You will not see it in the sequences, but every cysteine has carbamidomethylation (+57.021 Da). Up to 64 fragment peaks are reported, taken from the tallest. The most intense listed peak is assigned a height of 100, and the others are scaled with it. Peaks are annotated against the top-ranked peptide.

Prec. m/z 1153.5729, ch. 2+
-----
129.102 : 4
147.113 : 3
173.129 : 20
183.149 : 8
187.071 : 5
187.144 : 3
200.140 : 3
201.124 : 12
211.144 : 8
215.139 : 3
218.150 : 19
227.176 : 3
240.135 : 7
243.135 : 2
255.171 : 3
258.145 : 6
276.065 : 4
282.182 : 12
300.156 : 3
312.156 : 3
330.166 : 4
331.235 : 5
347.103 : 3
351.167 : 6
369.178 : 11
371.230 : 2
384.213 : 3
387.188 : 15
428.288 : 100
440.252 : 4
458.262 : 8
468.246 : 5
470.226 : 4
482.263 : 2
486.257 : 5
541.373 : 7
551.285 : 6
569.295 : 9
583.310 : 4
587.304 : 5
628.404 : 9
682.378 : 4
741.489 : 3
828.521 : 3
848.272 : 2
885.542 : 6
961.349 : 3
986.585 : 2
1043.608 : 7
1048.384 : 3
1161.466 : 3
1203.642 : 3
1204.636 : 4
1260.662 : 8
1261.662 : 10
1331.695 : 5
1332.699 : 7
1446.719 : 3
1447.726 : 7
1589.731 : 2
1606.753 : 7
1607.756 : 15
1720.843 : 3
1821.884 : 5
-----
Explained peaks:
y1: 147.113
y2: 218.150
y3: 331.235
y4: 428.288
y5: 541.373
y6: 628.404
y7: 741.489
y8: 828.521
y9: 885.542
y10: 986.585
y11: 1043.608
y12: 1203.642
y13: 1260.662
y14: 1331.695
y15: 1446.719
y16: 1606.753
b2: 201.124
b3: 330.166
b4: 387.188
b5: 486.257
b6: 587.304
y1-H2O: 129.102
y2-H2O: 200.140
y16-NH3: 1589.731
b3-H2O: 312.156
b4-H2O: 369.178
b5-H2O: 468.246
b6-H2O: 569.295
b7-H2O: 682.378
a2: 173.129
a5: 458.262
int. IP-CO: 183.149
int. EG: 187.071
int. TI-CO: 187.144
int. IP: 211.144
int. TI: 215.139
int. GVT-H2O: 240.135
int. LE: 243.135
int. GVT: 258.145
int. CD: 276.065
int. PLA: 282.182
int. LEG: 300.156
int. CDA: 347.103
int. GVTI: 371.230
y12+i: 1204.636
y13+i: 1261.662
y14+i: 1332.699
Possible peptides:
1. SLEGVTICDAGCGTGSLSIPLAK (very high)
PTMs: only the fixed ones; Monoisotopic mass: 2305.1294 Da; Cleavages seen: 21 of 22; Measured neutral mass: 2305.131 Da

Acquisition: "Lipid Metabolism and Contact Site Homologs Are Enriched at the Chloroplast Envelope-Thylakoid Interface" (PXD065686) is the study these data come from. Organism: Lathyrus oleraceus. Experimental condition: material: chloroplast membrane fraction; extract: sucrose gradient membrane fraction, in-gel tryptic digest. Digested with trypsin. Data were collected on Orbitrap Eclipse.